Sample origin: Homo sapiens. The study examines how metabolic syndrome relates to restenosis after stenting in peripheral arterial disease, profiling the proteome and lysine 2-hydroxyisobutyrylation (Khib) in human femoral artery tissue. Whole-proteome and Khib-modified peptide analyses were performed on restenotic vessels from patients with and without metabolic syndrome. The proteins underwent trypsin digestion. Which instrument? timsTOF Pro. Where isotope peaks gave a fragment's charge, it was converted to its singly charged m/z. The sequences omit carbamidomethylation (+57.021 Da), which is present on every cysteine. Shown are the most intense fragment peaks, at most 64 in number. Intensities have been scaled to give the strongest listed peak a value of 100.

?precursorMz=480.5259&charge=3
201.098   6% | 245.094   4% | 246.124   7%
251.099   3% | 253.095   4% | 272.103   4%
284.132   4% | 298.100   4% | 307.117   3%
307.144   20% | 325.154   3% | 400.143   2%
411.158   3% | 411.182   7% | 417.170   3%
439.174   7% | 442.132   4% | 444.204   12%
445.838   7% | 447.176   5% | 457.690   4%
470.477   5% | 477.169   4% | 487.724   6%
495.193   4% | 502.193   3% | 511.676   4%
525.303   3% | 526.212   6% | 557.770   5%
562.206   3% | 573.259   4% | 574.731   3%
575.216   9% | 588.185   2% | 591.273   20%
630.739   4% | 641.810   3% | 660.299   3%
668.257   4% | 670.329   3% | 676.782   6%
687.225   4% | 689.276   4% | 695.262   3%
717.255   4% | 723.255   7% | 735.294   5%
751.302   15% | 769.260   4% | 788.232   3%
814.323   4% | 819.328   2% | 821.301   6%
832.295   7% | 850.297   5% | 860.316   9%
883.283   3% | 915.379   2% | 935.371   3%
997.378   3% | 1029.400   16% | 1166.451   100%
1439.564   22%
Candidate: SWHDYCFHCK (confidence 0.99)
PTMs: only the fixed ones; Precursor mass error: +0.8 ppm; Matched intensity: 59%; Backbone bonds with an ion: 8 of 9; Measured neutral mass: 1438.556 Da; Cleavage: one end was not made by the enzyme; Residues the ladder does not order: C9-K10
Peak annotations:
246.124,a2
253.095,int. HD
298.100,int. HC
307.144,y2
411.182,b3
439.174,int. WHD
444.204,y3
457.690,y6²⁺
526.212,b4
574.731,y8-H2O²⁺
575.216,y8-NH3²⁺
591.273,y4
668.257,y9-NH3²⁺
676.782,y9²⁺
689.276,b5
751.302,y5
1029.400,y7
1166.451,y8
1439.564,precursor